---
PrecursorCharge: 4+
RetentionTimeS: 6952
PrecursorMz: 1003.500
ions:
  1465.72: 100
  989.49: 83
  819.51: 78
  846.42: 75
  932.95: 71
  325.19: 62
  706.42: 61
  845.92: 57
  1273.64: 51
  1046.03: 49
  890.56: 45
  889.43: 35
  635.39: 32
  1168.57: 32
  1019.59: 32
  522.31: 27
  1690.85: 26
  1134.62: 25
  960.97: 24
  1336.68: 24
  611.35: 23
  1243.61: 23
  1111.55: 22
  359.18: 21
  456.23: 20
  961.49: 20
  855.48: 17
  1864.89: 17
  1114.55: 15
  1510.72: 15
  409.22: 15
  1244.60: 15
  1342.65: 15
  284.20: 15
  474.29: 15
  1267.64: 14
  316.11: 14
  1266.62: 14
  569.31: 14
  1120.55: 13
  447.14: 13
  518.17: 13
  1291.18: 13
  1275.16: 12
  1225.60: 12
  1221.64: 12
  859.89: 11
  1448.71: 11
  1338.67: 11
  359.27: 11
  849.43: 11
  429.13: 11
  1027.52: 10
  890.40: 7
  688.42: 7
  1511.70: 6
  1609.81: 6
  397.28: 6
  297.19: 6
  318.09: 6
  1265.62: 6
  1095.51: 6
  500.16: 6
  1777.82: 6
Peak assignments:
| m/z | ion |
|---|---|
| 359.27 | y3 +VIK |
| 474.29 | y4 +D |
| 611.35 | y5 +H |
| 855.48 | y7 +MI |
| 1027.52 | y9 +GD |
| 1114.55 | y10 +S |
| 1243.61 | y11 +E |
| 1690.85 | y16 |
| 845.92 | y16²⁺ |
| 889.43 | y17²⁺ +S |
| 1864.89 | y18 +S |
| 932.95 | y18²⁺ |
| 989.49 | y19²⁺ +I |
| 1046.03 | y20²⁺ +L |
| 1111.55 | y21²⁺ +M |
| 1168.57 | y22²⁺ +N |
| 1273.64 | y24²⁺ +PI |
| 849.43 | y24³⁺ |
| 409.22 | b4 |
| 522.31 | b5 +L |
| 635.39 | b6 +L |
| 706.42 | b7 +A |
| 819.51 | b8 +L |
| 1019.59 | b10 +AE |
| 1134.62 | b11 +D |
| 1221.64 | b12 +S |
| 1336.68 | b13 +D |
| 1465.72 | b14 +E |
| 960.97 | b18²⁺ |
| 1225.60 | y11-H2O |
| 688.42 | b7-H2O |
| 316.11 | int(AED) |
| 318.09 | int(DSD) |
| 325.19 | int(PIN) |
| 359.18 | int(INM) |
| 447.14 | int(EDSD) |
| 456.23 | int(PINM) |
| 569.31 | int(PINML) |
| 846.42 | y16²⁺ 13C |
ID: TVAHLLALAEDSDEPINMLISSPGGHVESGDMIHDVIK
Confidence: confident, 99%
PTMs: none; From protein: ATP-dependent Clp protease proteolytic subunit (clpP, P54414); Protein positions: 47-84; Protein's organism: Paracoccus denitrificans; Precursor neutral mass: 4009.971 Da

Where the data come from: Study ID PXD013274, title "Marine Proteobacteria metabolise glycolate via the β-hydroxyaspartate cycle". The biological material was derived from Paracoccus denitrificans PD1222. Cleaved with trypsin. Data acquired on Q Exactive.